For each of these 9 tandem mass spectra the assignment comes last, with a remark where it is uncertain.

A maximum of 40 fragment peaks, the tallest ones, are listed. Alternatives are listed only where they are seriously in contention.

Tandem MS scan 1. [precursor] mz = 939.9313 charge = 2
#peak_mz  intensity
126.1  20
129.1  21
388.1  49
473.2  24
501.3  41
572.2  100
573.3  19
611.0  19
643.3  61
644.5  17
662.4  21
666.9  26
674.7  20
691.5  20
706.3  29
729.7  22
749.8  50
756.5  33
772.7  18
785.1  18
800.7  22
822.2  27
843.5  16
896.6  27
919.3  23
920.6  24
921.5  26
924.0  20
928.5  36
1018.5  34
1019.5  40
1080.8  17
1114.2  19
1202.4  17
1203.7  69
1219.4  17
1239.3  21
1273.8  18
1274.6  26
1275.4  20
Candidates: not identified

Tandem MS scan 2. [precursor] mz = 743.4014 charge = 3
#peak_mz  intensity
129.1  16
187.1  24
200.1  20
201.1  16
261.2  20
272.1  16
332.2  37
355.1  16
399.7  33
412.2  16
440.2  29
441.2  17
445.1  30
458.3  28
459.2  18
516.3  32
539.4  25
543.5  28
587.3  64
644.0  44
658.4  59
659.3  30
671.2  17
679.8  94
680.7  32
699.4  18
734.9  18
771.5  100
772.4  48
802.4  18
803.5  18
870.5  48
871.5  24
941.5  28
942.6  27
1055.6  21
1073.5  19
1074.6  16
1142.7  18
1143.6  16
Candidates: no peptide assigned

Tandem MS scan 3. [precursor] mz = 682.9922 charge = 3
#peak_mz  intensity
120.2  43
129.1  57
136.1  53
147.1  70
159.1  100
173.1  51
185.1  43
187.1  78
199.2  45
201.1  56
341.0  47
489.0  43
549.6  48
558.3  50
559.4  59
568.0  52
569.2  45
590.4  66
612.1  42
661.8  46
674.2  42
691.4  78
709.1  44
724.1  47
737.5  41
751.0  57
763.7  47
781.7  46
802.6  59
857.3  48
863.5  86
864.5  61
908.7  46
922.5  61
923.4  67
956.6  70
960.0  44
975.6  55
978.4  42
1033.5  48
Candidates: no reliable match

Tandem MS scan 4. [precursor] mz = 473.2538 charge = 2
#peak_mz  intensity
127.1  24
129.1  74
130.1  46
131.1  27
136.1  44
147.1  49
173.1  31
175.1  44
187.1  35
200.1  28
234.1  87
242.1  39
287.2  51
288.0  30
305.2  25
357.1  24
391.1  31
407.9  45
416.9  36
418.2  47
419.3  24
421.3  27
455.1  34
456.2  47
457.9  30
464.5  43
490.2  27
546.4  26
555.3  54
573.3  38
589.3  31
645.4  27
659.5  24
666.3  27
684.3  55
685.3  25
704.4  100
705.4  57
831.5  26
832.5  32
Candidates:
  LQDVVSER - 90%
Mods: none
Elemental formula: C39H68N12O15
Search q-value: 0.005
Fragment assignments:
175.1  y1
391.1  y3
490.2  y4
589.3  y5
704.4  y6
832.5  y7
416.9  y7(2+)
242.1  b2
357.1  b3
456.2  b4
555.3  b5
464.5  parent-H2O(2+)
705.4  y6+i

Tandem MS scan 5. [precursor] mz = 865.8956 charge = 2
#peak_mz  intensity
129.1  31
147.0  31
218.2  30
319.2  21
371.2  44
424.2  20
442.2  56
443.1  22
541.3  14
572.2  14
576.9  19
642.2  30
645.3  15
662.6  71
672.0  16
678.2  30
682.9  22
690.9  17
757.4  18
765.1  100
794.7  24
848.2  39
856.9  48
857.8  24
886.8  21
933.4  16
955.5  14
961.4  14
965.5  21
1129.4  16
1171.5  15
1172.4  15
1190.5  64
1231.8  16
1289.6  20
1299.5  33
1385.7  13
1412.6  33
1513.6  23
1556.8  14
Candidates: unknown

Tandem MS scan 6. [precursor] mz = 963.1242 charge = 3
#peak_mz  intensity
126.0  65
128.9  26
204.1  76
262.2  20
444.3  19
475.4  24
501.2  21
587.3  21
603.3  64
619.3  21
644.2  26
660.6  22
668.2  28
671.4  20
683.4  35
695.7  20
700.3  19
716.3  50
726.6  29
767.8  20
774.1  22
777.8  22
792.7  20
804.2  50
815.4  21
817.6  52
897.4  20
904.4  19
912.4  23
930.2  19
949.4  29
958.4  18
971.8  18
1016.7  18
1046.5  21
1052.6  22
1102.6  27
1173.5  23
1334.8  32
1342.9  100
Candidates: none found

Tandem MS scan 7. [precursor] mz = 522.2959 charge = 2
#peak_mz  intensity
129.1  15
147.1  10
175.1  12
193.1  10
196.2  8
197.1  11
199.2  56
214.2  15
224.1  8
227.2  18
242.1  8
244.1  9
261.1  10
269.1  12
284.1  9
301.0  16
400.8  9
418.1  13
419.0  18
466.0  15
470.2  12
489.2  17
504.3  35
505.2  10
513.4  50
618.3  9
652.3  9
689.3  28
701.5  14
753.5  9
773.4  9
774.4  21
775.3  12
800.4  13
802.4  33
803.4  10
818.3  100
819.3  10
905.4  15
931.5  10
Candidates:
  QITAQQINK - 65%
  other - 35%
Fragment assignments:
147.1  y1
261.1  y2
701.5  y6
802.4  y7
242.1  b2
129.1  y1-H2O
244.1  y2-NH3
224.1  b2-H2O
652.3  b6-H2O
214.2  a2
513.4  parent-H2O(2+)
803.4  y7+i

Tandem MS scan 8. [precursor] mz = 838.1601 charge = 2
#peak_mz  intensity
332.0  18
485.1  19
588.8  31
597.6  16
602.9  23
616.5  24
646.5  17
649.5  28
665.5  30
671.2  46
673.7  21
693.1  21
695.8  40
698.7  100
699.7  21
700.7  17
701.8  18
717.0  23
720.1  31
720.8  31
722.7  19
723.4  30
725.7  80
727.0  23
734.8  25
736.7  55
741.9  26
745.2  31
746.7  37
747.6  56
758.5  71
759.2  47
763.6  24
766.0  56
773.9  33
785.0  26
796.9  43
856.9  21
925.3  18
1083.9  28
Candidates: not identified

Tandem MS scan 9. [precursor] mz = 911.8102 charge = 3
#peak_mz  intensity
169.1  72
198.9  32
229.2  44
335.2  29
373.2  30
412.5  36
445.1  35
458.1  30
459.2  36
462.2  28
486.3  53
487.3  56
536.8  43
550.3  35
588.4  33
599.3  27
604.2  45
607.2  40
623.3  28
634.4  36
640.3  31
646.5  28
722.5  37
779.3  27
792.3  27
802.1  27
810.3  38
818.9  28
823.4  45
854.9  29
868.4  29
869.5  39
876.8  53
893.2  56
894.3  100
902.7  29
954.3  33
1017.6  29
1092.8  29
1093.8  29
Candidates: no peptide assigned

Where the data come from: The sample comes from Homo sapiens. Experimental condition: strain: HEK293T; material: cells; treatment: biotin; extract: streptavidin pull-down of biotinylated proteins. Protein cleavage by trypsin. The peptide ions were fragmented by HCD; the mass spectrometer was Orbitrap Fusion. Fragments were measured at unit resolution, so match them within 0.5 m/z.